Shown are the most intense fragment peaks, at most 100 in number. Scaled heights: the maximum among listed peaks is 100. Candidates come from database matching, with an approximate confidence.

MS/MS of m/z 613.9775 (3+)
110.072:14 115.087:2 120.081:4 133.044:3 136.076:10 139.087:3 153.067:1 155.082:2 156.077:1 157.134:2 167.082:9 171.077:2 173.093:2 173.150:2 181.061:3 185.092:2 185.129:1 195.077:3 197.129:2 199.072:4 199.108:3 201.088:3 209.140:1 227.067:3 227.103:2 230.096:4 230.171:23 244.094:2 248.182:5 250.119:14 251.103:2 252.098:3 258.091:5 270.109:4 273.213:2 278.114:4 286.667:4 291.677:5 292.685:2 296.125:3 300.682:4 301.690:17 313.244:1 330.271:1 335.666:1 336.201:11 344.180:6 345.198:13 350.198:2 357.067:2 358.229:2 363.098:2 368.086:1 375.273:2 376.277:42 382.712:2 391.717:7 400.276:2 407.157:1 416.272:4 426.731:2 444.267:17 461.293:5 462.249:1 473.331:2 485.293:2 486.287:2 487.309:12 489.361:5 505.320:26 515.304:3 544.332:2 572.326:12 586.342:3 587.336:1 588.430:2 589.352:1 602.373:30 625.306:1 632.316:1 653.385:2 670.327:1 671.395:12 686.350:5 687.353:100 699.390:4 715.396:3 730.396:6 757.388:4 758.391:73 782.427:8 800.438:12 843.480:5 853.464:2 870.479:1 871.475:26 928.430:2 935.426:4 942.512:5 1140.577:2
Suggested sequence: (tmt)-DVQDAIAQ(deam)S(ph)PEK(tmt) (prob. 0.99)
Mass error: +2.1 ppm; Source protein: SAFB-like transcription modulator (Sltm, Q8CH25); Position in protein: 281-292; Precursor neutral mass: 1838.911 Da; Order not shown by the fragments: Q8-S9
Ions assigned: {"157.134": "int AI-CO", "173.093": "int AQ(deam)-CO", "185.129": "int AI", "199.108": "int PE-CO", "201.088": "int AQ(deam)", "227.103": "int PE", "230.171": "whole tag", "244.094": "int QD", "292.685": "y3-H2O++", "301.690": "y3++", "336.201": "y4-H3PO4++", "345.198": "b1", "368.086": "int AQ(deam)S(ph)", "376.277": "y1", "416.272": "a2", "444.267": "b2", "487.309": "y2-H2O", "505.320": "y2", "544.332": "a3", "572.326": "b3", "602.373": "y3", "670.327": "b4-NH3", "671.395": "y4-H3PO4", "687.353": "b4", "730.396": "a5", "758.391": "b5", "800.438": "y5-H3PO4", "843.480": "a6", "853.464": "b6-H2O", "871.475": "b6", "942.512": "b7", "1140.577": "b9-H3PO4"}

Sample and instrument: The sample derives from Mus musculus. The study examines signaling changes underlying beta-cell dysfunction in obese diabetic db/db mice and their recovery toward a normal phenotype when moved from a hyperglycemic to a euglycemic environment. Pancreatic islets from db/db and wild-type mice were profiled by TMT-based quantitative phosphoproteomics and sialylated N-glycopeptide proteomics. Sample conditions: strain: C57BL/6J; material: pancreatic islets.